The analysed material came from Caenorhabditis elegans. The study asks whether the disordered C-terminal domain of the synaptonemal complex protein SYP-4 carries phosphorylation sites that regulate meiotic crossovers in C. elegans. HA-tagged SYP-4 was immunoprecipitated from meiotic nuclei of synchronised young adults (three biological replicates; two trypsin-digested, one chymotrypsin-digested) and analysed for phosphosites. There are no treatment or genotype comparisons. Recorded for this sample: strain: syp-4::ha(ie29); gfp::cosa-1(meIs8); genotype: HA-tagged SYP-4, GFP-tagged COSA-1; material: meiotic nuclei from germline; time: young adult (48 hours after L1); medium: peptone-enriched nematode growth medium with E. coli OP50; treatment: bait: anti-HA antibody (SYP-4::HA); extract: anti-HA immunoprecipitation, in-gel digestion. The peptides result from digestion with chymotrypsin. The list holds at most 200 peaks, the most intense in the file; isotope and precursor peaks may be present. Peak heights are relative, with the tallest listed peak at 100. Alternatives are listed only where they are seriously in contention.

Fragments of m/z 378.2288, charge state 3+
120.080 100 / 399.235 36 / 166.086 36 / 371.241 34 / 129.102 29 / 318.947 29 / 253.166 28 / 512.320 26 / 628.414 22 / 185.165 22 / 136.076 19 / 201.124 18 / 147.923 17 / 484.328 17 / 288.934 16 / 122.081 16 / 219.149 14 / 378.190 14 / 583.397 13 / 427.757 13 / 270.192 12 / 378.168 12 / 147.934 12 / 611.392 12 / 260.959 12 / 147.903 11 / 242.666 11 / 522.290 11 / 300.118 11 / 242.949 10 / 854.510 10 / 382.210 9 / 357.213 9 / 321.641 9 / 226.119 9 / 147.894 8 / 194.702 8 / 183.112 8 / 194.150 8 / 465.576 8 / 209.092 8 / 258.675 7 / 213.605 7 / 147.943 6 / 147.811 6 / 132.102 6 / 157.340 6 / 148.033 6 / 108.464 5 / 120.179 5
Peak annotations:
166.09	y1 +F
522.29	y4 +KDL
270.19	b2 +IR
399.24	b3 +E
512.32	b4 +I
611.39	b5 +V
854.51	b7 +KD
427.76	b7++
253.17	b2-NH3
382.21	b3-NH3
371.24	a3
484.33	a4
583.40	a5
357.21	internal KDL
120.08	immonium F
Possible peptides:
#1 IREIVKDLF (0.99)
Mods: none
Elemental formula: C53H89N13O14
Monoisotopic mass: 1131.6652 Da
Explained intensity: 47%
Taxon: Caenorhabditis elegans
Measured neutral mass: 1131.665 Da
Peptide ends: one end was not made by the enzyme
Residues whose order the peaks leave open: I1-R2, K6-D7